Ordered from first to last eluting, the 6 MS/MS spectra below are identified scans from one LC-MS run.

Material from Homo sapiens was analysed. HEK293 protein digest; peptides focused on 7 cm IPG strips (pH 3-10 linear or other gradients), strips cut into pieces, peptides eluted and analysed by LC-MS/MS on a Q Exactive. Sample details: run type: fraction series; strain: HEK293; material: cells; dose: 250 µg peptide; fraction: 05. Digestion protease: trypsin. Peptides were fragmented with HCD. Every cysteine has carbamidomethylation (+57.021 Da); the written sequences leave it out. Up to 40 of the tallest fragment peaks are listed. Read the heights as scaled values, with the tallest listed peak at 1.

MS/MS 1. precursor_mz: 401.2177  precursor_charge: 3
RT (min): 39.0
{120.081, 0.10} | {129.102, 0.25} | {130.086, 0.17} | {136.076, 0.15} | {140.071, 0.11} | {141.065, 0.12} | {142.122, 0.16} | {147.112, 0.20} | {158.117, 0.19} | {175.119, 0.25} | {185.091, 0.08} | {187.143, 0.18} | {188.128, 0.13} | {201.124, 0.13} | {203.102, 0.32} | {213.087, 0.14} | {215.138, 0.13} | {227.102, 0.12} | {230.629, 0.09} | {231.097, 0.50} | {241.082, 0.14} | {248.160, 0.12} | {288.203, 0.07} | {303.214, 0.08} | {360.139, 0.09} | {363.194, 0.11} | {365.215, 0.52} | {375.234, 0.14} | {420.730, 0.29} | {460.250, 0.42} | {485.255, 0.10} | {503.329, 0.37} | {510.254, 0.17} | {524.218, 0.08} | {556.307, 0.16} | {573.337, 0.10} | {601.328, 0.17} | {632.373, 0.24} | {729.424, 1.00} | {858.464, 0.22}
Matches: {"LTQ(deam)EPESIRK": "very high, 98%"}
Assigned peaks:
{120.081, 0.10} = none | {129.102, 0.25} = y(1)-H2O | {130.086, 0.17} = y(1)-NH3 | {136.076, 0.15} = none | {140.071, 0.11} = none | {141.065, 0.12} = none | {142.122, 0.16} = none | {147.112, 0.20} = y(1) | {158.117, 0.19} = none | {175.119, 0.25} = none | {185.091, 0.08} = none | {187.143, 0.18} = a(2) | {188.128, 0.13} = none | {201.124, 0.13} = int(SI) | {203.102, 0.32} = int(TQ(deam)-CO) | {213.087, 0.14} = int(TQ(deam)-H2O) | {215.138, 0.13} = b(2) | {227.102, 0.12} = int(EP) | {230.629, 0.09} = none | {231.097, 0.50} = int(TQ(deam)) | {241.082, 0.14} = none | {248.160, 0.12} = none | {288.203, 0.07} = none | {303.214, 0.08} = y(2) | {360.139, 0.09} = int(TQ(deam)E) | {363.194, 0.11} = none | {365.215, 0.52} = y(6)^2 | {375.234, 0.14} = none | {420.730, 0.29} = y(7)-H2O^2 | {460.250, 0.42} = none | {485.255, 0.10} = y(8)-H2O^2 | {503.329, 0.37} = y(4) | {510.254, 0.17} = none | {524.218, 0.08} = none | {556.307, 0.16} = none | {573.337, 0.10} = none | {601.328, 0.17} = prec^2 | {632.373, 0.24} = y(5) | {729.424, 1.00} = y(6) | {858.464, 0.22} = y(7)

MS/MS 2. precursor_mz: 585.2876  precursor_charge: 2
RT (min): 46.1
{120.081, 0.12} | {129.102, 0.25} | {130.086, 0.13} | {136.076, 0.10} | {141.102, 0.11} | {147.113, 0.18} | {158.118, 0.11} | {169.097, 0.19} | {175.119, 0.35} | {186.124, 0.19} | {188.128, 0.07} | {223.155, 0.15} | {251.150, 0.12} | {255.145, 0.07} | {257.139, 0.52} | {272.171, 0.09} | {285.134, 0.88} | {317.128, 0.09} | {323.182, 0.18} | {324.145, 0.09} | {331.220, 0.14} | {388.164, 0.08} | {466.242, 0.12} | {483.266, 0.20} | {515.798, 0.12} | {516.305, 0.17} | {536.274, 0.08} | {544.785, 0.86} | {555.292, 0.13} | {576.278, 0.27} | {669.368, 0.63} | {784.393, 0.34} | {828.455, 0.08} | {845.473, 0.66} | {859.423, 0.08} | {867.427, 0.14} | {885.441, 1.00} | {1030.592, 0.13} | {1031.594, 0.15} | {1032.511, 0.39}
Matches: {"HFTN(deam)SVPNPR": "very high, 99%"}
Assigned peaks:
{120.081, 0.12} = imm(F) | {129.102, 0.25} = none | {130.086, 0.13} = none | {136.076, 0.10} = none | {141.102, 0.11} = none | {147.113, 0.18} = none | {158.118, 0.11} = none | {169.097, 0.19} = none | {175.119, 0.35} = y(1) | {186.124, 0.19} = none | {188.128, 0.07} = none | {223.155, 0.15} = none | {251.150, 0.12} = none | {255.145, 0.07} = y(2)-NH3 | {257.139, 0.52} = a(2) | {272.171, 0.09} = y(2) | {285.134, 0.88} = b(2) | {317.128, 0.09} = none | {323.182, 0.18} = none | {324.145, 0.09} = none | {331.220, 0.14} = none | {388.164, 0.08} = none | {466.242, 0.12} = y(4)-NH3 | {483.266, 0.20} = y(4) | {515.798, 0.12} = none | {516.305, 0.17} = none | {536.274, 0.08} = none | {544.785, 0.86} = none | {555.292, 0.13} = none | {576.278, 0.27} = prec-H2O^2 | {669.368, 0.63} = y(6) | {784.393, 0.34} = y(7) | {828.455, 0.08} = none | {845.473, 0.66} = none | {859.423, 0.08} = none | {867.427, 0.14} = y(8)-H2O | {885.441, 1.00} = y(8) | {1030.592, 0.13} = none | {1031.594, 0.15} = none | {1032.511, 0.39} = y(9)

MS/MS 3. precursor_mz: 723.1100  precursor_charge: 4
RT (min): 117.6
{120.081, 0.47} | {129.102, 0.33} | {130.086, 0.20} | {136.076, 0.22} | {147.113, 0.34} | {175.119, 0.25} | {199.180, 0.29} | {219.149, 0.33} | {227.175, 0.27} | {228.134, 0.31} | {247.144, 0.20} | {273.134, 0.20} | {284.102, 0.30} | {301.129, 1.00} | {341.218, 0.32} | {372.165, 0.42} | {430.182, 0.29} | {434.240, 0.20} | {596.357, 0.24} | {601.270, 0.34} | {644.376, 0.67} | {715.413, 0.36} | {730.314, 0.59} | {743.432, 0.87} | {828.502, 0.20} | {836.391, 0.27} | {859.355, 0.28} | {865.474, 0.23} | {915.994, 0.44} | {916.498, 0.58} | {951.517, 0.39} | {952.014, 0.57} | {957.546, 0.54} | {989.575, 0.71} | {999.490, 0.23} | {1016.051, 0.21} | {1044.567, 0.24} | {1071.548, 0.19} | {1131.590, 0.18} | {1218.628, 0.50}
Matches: {"YHAASAEEQATIERNPYTIFHQALK as its M+1 isotope": "high, 90%"}
Assigned peaks:
{120.081, 0.47} = imm(F) | {129.102, 0.33} = y(1)-H2O | {130.086, 0.20} = y(1)-NH3 | {136.076, 0.22} = imm(Y) | {147.113, 0.34} = y(1) | {175.119, 0.25} = none | {199.180, 0.29} = none | {219.149, 0.33} = none | {227.175, 0.27} = none | {228.134, 0.31} = none | {247.144, 0.20} = none | {273.134, 0.20} = a(2) | {284.102, 0.30} = none | {301.129, 1.00} = b(2) | {341.218, 0.32} = none | {372.165, 0.42} = b(3) | {430.182, 0.29} = b(8)^2 | {434.240, 0.20} = none | {596.357, 0.24} = y(5) | {601.270, 0.34} = b(6) | {644.376, 0.67} = none | {715.413, 0.36} = none | {730.314, 0.59} = b(7) | {743.432, 0.87} = y(6) | {828.502, 0.20} = none | {836.391, 0.27} = b(15)^2 | {859.355, 0.28} = b(8) | {865.474, 0.23} = y(14)^2 | {915.994, 0.44} = y(15)^2 | {916.498, 0.58} = y(15)^2 13C | {951.517, 0.39} = y(16)^2 | {952.014, 0.57} = y(16)^2 13C | {957.546, 0.54} = y(8) | {989.575, 0.71} = none | {999.490, 0.23} = none | {1016.051, 0.21} = none | {1044.567, 0.24} = none | {1071.548, 0.19} = y(18)-NH3^2 | {1131.590, 0.18} = none | {1218.628, 0.50} = none

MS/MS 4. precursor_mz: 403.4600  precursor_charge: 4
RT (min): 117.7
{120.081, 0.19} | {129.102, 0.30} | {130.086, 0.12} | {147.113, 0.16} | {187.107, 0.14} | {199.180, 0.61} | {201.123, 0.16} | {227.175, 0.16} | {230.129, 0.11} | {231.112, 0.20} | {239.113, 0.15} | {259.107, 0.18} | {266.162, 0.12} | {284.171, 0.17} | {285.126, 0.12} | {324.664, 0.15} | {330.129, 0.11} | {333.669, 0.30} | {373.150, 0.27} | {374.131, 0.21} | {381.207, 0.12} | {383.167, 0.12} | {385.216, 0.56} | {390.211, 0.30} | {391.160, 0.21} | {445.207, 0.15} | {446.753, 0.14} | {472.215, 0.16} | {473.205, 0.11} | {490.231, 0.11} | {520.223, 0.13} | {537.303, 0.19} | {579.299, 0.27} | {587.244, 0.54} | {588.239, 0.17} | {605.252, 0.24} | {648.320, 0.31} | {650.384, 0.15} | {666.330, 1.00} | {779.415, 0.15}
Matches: {"QFDVDILISGHTHK as its M+1 isotope": "high, 90%"}
Assigned peaks:
{120.081, 0.19} = imm(F) | {129.102, 0.30} = y(1)-H2O | {130.086, 0.12} = y(1)-NH3 | {147.113, 0.16} = y(1) | {187.107, 0.14} = none | {199.180, 0.61} = int(IL-CO) | {201.123, 0.16} = int(IS) | {227.175, 0.16} = int(IL) | {230.129, 0.11} = none | {231.112, 0.20} = none | {239.113, 0.15} = int(HT) | {259.107, 0.18} = b(2)-NH3 | {266.162, 0.12} = y(2)-H2O | {284.171, 0.17} = y(2) | {285.126, 0.12} = none | {324.664, 0.15} = y(6)-H2O^2 | {330.129, 0.11} = int(DVD) | {333.669, 0.30} = y(6)^2 | {373.150, 0.27} = b(3)-H2O | {374.131, 0.21} = b(3)-NH3 | {381.207, 0.12} = y(7)-H2O^2 | {383.167, 0.12} = int(SGHT) | {385.216, 0.56} = y(3) | {390.211, 0.30} = y(7)^2 | {391.160, 0.21} = b(3) | {445.207, 0.15} = none | {446.753, 0.14} = y(8)^2 | {472.215, 0.16} = b(4)-H2O | {473.205, 0.11} = b(4)-NH3 | {490.231, 0.11} = b(4) | {520.223, 0.13} = none | {537.303, 0.19} = none | {579.299, 0.27} = y(5) | {587.244, 0.54} = b(5)-H2O | {588.239, 0.17} = none | {605.252, 0.24} = b(5) | {648.320, 0.31} = y(6)-H2O | {650.384, 0.15} = none | {666.330, 1.00} = y(6) | {779.415, 0.15} = y(7)

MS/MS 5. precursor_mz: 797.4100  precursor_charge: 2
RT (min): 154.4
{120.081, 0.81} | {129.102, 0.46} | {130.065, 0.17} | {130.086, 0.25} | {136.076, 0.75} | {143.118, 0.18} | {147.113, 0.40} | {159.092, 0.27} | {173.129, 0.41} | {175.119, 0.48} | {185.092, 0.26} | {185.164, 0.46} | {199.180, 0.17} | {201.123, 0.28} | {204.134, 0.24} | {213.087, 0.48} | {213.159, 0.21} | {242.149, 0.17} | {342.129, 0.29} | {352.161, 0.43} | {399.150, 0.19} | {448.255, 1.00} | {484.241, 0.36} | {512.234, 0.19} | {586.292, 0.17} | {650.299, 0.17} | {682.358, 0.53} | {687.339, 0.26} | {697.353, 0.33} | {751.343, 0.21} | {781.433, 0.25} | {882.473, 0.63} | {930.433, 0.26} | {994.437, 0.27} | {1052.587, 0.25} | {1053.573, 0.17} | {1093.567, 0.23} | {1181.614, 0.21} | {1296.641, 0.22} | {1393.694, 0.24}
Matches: {"VTPN(deam)EGLTVSFPFGK": "very high, 99%"}
Assigned peaks:
{120.081, 0.81} = imm(F) | {129.102, 0.46} = y(1)-H2O | {130.065, 0.17} = none | {130.086, 0.25} = y(1)-NH3 | {136.076, 0.75} = none | {143.118, 0.18} = none | {147.113, 0.40} = y(1) | {159.092, 0.27} = none | {173.129, 0.41} = a(2) | {175.119, 0.48} = none | {185.092, 0.26} = int(PN(deam)-CO) | {185.164, 0.46} = none | {199.180, 0.17} = none | {201.123, 0.28} = b(2) | {204.134, 0.24} = y(2) | {213.087, 0.48} = int(PN(deam)) | {213.159, 0.21} = none | {242.149, 0.17} = none | {342.129, 0.29} = int(PN(deam)E) | {352.161, 0.43} = none | {399.150, 0.19} = int(PN(deam)EG) | {448.255, 1.00} = y(4) | {484.241, 0.36} = none | {512.234, 0.19} = int(PN(deam)EGL) | {586.292, 0.17} = none | {650.299, 0.17} = none | {682.358, 0.53} = y(6) | {687.339, 0.26} = none | {697.353, 0.33} = y(13)^2 | {751.343, 0.21} = none | {781.433, 0.25} = y(7) | {882.473, 0.63} = y(8) | {930.433, 0.26} = none | {994.437, 0.27} = none | {1052.587, 0.25} = y(10) | {1053.573, 0.17} = none | {1093.567, 0.23} = none | {1181.614, 0.21} = y(11) | {1296.641, 0.22} = y(12) | {1393.694, 0.24} = y(13)

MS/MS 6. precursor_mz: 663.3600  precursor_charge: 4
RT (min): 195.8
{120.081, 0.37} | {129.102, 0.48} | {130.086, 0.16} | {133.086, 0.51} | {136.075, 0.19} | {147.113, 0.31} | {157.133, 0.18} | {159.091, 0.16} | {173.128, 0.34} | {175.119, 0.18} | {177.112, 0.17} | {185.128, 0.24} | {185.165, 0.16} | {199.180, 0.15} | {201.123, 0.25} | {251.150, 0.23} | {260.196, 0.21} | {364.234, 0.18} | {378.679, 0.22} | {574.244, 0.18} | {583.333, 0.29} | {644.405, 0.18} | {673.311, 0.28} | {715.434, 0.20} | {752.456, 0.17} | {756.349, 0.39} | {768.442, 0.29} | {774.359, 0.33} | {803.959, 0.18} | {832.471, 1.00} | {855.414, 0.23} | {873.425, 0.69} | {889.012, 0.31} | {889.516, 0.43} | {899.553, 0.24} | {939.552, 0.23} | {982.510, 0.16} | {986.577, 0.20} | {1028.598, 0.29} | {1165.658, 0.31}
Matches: {"SKDDQVTVIGAGVTLHEALAAAELLK as its M+1 isotope": "high, 90%"}
Assigned peaks:
{120.081, 0.37} = none | {129.102, 0.48} = y(1)-H2O | {130.086, 0.16} = y(1)-NH3 | {133.086, 0.51} = none | {136.075, 0.19} = none | {147.113, 0.31} = y(1) | {157.133, 0.18} = int(AL-CO) | {159.091, 0.16} = none | {173.128, 0.34} = int(VT-CO) | {175.119, 0.18} = none | {177.112, 0.17} = none | {185.128, 0.24} = int(AL) | {185.165, 0.16} = none | {199.180, 0.15} = none | {201.123, 0.25} = int(VT) | {251.150, 0.23} = int(LH) | {260.196, 0.21} = y(2) | {364.234, 0.18} = none | {378.679, 0.22} = b(7)-H2O^2 | {574.244, 0.18} = b(5) | {583.333, 0.29} = y(11)^2 | {644.405, 0.18} = none | {673.311, 0.28} = b(6) | {715.434, 0.20} = y(7) | {752.456, 0.17} = none | {756.349, 0.39} = b(7)-H2O | {768.442, 0.29} = y(15)^2 | {774.359, 0.33} = b(7) | {803.959, 0.18} = y(16)^2 | {832.471, 1.00} = y(17)^2 | {855.414, 0.23} = b(8)-H2O | {873.425, 0.69} = b(8) | {889.012, 0.31} = y(18)^2 | {889.516, 0.43} = y(18)^2 13C | {899.553, 0.24} = y(9) | {939.552, 0.23} = none | {982.510, 0.16} = none | {986.577, 0.20} = none | {1028.598, 0.29} = y(10) | {1165.658, 0.31} = y(11)